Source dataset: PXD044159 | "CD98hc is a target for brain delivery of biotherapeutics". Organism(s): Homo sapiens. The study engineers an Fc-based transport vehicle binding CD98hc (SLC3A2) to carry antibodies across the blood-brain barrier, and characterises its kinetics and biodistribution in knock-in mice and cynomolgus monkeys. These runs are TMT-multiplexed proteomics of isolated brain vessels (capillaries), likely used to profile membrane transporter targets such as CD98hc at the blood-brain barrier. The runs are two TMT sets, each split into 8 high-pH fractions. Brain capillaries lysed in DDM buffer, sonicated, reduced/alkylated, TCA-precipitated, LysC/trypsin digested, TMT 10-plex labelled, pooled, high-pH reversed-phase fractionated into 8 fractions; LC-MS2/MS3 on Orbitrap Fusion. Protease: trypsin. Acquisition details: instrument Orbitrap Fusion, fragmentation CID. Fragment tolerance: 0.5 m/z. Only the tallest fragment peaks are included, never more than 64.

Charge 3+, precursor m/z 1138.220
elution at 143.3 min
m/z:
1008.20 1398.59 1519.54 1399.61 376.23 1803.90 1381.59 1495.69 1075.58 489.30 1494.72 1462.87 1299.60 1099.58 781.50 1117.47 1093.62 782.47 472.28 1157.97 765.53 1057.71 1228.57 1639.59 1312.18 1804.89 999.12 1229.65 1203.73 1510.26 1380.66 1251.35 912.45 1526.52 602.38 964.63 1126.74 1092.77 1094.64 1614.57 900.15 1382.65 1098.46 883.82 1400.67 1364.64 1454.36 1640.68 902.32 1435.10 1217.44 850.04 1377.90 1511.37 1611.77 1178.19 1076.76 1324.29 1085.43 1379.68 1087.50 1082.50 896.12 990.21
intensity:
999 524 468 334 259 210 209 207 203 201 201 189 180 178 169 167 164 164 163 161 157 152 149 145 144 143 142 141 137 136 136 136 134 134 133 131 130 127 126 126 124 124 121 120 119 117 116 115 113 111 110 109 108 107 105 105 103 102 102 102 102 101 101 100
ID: NSVDELNNNVEAVSQTSSSSFQYM(ox)YLLK(tmt)
Est. probability: 99%
Lower-ranked matches: none in contention
Mods: oxidation on M24 and a TMT 6/10/11-plex tag on K28
Molecular formula: C144[13C]4H231N36[15N]O53S
Calculated mass: 3411.6343 Da
Cleavages seen: 14 of 27
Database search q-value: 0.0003
Source protein: Fibrinogen beta chain (FGB, P02675)
Taxon: Homo sapiens
Precursor neutral mass: 3411.638 Da
Order taken from the database: N1-E5, L6-V10, Q15-T16, S18-F21, Y25-L26
Annotation: y1 +K(tmt) (376.23); y2 +L (489.30); y4 +YL (765.53); y5 +M(ox) (912.45); y6 +Y (1075.58); y7 +Q (1203.73); y11 (1611.77); y12^2 +S (850.04); y14^2 +QT (964.63); y15^2 +S (1008.20); y16^2 +V (1057.71); y18^2 +EA (1157.97); y23^2 (1435.10); b10 (1099.58); b11 +E (1228.57); b12 +A (1299.60); b13 +V (1398.59); b23^2 (1251.35); b26^2 +M(ox)YL (1462.87); b27^2 +L (1519.54); y15-H2O^2 (999.12); y21-H2O^2 (1312.18); b10-NH3 (1082.50); b13-H2O (1380.66); b13-NH3 (1381.59); b27-H2O^2 (1510.26); y3 or y7^2 (602.38); y6 iso1 (1076.76); b11 iso1 (1229.65); b13-NH3 iso1 (1382.65); b13 iso1 (1399.61)